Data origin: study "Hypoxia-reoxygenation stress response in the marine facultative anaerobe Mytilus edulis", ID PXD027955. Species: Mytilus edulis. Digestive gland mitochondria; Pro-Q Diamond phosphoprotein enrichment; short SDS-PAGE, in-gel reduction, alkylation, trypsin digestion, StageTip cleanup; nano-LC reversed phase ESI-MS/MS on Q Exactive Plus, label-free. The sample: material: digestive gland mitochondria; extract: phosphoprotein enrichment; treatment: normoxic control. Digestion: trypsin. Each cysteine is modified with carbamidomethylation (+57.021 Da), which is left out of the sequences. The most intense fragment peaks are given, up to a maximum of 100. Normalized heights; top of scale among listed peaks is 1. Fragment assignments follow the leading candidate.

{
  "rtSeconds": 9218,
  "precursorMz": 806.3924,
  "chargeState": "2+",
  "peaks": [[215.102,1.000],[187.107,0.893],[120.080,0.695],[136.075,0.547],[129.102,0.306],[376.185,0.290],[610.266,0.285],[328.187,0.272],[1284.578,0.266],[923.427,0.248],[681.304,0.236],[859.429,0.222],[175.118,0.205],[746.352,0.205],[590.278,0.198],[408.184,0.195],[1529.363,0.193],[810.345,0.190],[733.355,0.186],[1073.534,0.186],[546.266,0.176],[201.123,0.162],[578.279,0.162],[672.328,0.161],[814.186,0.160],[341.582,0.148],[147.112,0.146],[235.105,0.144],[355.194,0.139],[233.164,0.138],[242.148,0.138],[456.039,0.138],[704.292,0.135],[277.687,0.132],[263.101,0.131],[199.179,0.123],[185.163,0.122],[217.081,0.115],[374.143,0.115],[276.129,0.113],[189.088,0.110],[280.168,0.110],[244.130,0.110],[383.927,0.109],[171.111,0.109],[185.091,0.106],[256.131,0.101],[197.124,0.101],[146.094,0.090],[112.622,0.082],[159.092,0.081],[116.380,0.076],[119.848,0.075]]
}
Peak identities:
m/z 147.112: y1 +K
m/z 408.184: y3 +M[Oxidation]N
m/z 610.266: y5 +MA
m/z 681.304: y6 +A
m/z 810.345: y7 +E
m/z 923.427: y8 +L
m/z 1284.578: y11 +FDV
m/z 215.102: b2 +DV
m/z 328.187: b3 +I
m/z 590.278: b5 +FD
m/z 129.102: y1-H2O
m/z 244.130: y2-NH3
m/z 546.266: y5-CH4SO
m/z 746.352: y7-CH4SO
m/z 859.429: y8-CH4SO
m/z 187.107: a2
m/z 235.105: int. FD-CO
m/z 263.101: int. FD
m/z 376.185: int. IFD
m/z 120.080: imm. F
Assignment: DVIFDVLEAMAM[Oxidation]NK [strong]; alternatively DVIFDVLEAM[Oxidation]AMNK [very weak]
Modifications: oxidation on M12
Calculated mass: 1610.7684 Da
Mass error: +1.1 ppm
Matched intensity: 57%
Protein: beta-N-acetylhexosaminidase (MEDL_26107, A0A8S3S577)
Location: 4-17
Taxon: Mytilus edulis
Order not shown by the fragments: D1-V2, F4-D5, M10-A11, M12-N13